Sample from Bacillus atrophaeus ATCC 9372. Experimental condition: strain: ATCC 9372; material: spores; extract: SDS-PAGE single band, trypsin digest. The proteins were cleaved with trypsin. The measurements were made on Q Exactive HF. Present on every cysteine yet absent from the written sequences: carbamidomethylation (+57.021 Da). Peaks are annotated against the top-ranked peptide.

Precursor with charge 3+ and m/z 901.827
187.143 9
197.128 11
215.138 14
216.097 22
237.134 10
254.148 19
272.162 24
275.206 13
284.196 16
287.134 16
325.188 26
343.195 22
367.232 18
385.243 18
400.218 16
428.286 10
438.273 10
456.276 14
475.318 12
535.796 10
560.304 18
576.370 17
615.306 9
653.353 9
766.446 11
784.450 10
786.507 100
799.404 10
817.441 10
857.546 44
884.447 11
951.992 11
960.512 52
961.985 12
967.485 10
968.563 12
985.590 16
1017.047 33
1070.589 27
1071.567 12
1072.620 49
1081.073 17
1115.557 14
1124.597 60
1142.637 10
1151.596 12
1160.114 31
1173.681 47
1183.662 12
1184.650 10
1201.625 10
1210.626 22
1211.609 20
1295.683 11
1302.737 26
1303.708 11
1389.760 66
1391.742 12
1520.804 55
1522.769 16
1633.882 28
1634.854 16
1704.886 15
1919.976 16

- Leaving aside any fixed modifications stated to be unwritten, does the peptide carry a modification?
  The answer is no.

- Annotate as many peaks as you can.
  * 187.143 = LT-CO internal
* 197.128 = LT-H2O internal
* 215.138 = LT internal
* 216.097 = SQ internal
* 275.206 = y2
* 284.196 = b3
* 287.134 = ASQ internal
* 343.195 = GLTA internal
* 367.232 = b4-H2O
* 385.243 = b4
* 400.218 = ASQI internal
* 428.286 = a5
* 438.273 = b5-H2O
* 456.276 = b5
* 475.318 = y4
* 576.370 = y5
* 653.353 = b7-H2O
* 766.446 = b8-H2O
* 784.450 = b8
* 786.507 = y7
* 817.441 = y15++
* 857.546 = y8
* 951.992 = y18-NH3++
* 960.512 = y18++
* 968.563 = y9-NH3
* 985.590 = y9
* 1017.047 = y19++
* 1070.589 = b11
* 1072.620 = y10
* 1081.073 = y20++
* 1124.597 = y21++
* 1151.596 = y22-NH3++
* 1160.114 = y22++
* 1173.681 = y11
* 1183.662 = b12
* 1201.625 = y23-H2O++
* 1210.626 = y23++
* 1295.683 = y25++
* 1302.737 = y12
* 1389.760 = y13
* 1520.804 = y14
* 1633.882 = y15
* 1919.976 = y18

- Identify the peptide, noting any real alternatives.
  LGLTASQISQALMSETSQAPLTTVKK (99%)

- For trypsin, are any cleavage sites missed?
  Count: 1. Location: after K25.